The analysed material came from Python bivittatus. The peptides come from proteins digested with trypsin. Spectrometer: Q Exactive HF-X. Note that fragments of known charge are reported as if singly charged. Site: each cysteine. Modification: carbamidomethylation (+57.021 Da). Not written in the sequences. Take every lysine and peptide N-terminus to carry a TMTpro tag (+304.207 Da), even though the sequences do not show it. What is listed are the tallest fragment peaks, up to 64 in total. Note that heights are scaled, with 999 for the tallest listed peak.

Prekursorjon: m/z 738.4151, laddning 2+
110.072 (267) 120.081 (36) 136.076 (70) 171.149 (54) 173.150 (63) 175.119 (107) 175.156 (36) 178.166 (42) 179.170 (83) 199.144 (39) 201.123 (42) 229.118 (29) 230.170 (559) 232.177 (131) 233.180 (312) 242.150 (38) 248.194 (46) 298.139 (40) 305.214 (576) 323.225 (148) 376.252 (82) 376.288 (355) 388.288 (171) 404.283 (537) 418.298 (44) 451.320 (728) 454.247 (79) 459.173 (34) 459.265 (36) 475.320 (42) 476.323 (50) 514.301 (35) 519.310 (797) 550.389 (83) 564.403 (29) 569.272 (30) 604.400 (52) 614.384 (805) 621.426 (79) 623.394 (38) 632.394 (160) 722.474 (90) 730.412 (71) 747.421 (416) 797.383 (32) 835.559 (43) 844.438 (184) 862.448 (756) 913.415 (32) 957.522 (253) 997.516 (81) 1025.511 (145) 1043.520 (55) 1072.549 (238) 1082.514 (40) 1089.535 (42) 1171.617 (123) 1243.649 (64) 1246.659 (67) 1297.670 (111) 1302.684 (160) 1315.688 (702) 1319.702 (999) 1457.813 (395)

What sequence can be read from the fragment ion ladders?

The precursor ion (m/z 738.4151, charge 2+) has a neutral mass of 1474.816 Da.

y series, read from the C-terminus, beginning at water plus a proton (19.018):
y1 451.320: +432.302 = K(+304.21)
y2 614.384: +163.064 = Y
y4 844.438: +230.054 = possibly D + D
y5 957.522: +113.084 = L/I
y6 1072.549: +115.027 = D
Interval from the last y ion to the full peptide (MH+): 403.27 = V with the terminal +304.21

b ions, from the N-terminus, starting at a proton (1.007):
b1 404.283: +403.276 = V with the terminal +304.21
b2 519.310: +115.027 = D
b3 632.394: +113.084 = L/I
b4 747.421: +115.027 = D
b5 862.448: +115.027 = D
b6 1025.511: +163.063 = Y
Gap between the last b ion and the whole peptide (MH+, less water): 432.30 = K(+304.21)

The peptide comes out as VDLDDYK, calculated mass 1474.816 Da. Note that the steps do not separate L from I.

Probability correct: 0.99
Assigned peaks:
- Y immonium, 136.076
- internal DL-CO, 201.123
- internal DL, 229.118
- whole tag, 305.214
- a1, 376.288
- b1, 404.283
- y1, 451.320
- internal DLDD, 459.173
- b2, 519.310
- a3, 604.400
- y2, 614.384
- b3, 632.394
- b4, 747.421
- y4, 844.438
- b5, 862.448
- y5, 957.522
- a6, 997.516
- b6, 1025.511
- y6, 1072.549